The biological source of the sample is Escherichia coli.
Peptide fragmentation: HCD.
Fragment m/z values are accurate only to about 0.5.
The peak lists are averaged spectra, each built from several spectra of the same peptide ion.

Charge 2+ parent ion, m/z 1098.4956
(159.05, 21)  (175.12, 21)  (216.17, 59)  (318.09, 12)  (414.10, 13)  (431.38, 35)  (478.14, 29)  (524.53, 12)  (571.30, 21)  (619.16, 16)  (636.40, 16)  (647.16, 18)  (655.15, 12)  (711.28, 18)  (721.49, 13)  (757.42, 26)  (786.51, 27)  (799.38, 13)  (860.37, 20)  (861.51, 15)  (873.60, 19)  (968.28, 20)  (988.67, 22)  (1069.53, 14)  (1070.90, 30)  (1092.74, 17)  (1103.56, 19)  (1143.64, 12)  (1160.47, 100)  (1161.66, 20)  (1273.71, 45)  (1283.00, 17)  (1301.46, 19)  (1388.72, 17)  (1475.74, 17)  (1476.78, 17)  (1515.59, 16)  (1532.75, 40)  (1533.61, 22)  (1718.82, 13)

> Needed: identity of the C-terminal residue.
K = lysine.

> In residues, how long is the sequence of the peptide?
Residue count: 21.

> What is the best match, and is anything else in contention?
* TNFDWGSDLGDDSGNAINGIK - 99%

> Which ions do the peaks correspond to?
431.38	y4
786.51	y8
873.60	y9
988.67	y10
1103.56	y11
1160.47	y12
1273.71	y13
1388.72	y14
1475.74	y15
1532.75	y16
1718.82	y17
216.17	b2
478.14	b4
721.49	b6
1143.64	y12-NH3
647.16	b5-NH3
636.40	a5
159.05	Imm-W
1161.66	y12 M+1
1476.78	y15 M+1
1533.61	y16 M+1